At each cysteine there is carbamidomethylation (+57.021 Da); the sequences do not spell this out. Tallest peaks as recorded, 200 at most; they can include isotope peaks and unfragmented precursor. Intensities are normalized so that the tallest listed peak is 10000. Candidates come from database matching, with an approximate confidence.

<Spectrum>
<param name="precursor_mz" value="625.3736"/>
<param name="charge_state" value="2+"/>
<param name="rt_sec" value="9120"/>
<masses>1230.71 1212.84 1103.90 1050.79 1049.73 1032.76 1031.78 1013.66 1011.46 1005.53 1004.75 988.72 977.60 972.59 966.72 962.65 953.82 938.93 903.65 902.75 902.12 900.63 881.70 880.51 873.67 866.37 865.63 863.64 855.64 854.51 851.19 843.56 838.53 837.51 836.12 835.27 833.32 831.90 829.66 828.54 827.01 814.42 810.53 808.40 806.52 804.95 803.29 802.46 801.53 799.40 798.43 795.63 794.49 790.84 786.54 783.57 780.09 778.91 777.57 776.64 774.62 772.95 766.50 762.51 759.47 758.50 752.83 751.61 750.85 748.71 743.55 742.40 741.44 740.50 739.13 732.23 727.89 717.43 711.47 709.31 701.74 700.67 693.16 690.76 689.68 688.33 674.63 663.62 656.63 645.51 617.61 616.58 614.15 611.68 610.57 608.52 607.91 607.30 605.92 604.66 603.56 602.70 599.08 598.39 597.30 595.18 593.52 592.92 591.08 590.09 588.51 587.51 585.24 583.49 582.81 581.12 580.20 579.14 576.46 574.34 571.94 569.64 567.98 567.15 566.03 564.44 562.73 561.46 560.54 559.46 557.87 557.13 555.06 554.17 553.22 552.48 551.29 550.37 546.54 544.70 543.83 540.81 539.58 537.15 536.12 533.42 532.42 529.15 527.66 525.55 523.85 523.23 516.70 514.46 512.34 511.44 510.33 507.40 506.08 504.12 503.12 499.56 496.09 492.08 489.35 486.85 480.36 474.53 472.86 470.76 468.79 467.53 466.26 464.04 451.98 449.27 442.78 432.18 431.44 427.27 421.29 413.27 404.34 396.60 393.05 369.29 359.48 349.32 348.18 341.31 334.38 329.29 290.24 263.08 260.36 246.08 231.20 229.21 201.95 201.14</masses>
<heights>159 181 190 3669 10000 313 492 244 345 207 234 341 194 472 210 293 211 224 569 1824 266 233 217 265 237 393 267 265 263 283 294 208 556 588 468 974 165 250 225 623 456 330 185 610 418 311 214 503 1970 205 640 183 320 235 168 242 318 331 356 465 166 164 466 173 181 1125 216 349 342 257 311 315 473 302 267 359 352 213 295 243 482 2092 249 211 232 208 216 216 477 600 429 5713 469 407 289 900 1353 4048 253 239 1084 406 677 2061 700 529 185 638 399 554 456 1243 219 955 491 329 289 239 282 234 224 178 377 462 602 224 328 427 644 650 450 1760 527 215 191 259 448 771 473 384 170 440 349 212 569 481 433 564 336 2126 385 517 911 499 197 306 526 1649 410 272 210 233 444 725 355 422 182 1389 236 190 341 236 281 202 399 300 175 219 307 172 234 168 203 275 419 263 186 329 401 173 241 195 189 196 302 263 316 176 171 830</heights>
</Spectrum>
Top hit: TVFTTLIDVIK
Confidence in the match: near certain, 99%
Mods: none | Chemical formula: C59H100N12O17 | Calculated mass: 1248.7329 Da | Precursor mass error: -0.2 ppm | Share of listed intensity explained: 35% | Backbone bonds with an ion: 7 of 10 | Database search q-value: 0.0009 | Order not fixed by the main ion series: T1-V2, D8-V9, I10-K11
Peak labels:
* 201.14 = b2
* 260.36 = y2
* 449.27 = b4
* 474.53 = y4
* 516.70 = y9-H2O(2+)
* 525.55 = y9(2+)
* 532.42 = b5-H2O
* 550.37 = b5
* 587.51 = y5
* 588.51 = y5+i
* 616.58 = p-H2O(2+)
* 645.51 = b6-H2O
* 700.67 = y6
* 701.74 = y6+i
* 758.50 = b7-H2O
* 759.47 = b7-H2O+i
* 776.64 = b7
* 801.53 = y7
* 802.46 = y7+i
* 902.75 = y8
* 903.65 = y8+i
* 1049.73 = y9
* 1050.79 = y9+i

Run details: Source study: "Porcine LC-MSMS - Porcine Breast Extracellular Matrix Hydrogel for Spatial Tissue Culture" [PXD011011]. This sample is of Sus scrofa domesticus origin. Protease used: trypsin. Acquired on LTQ Orbitrap Elite. The fragment scans are low resolution (about ±0.5 m/z).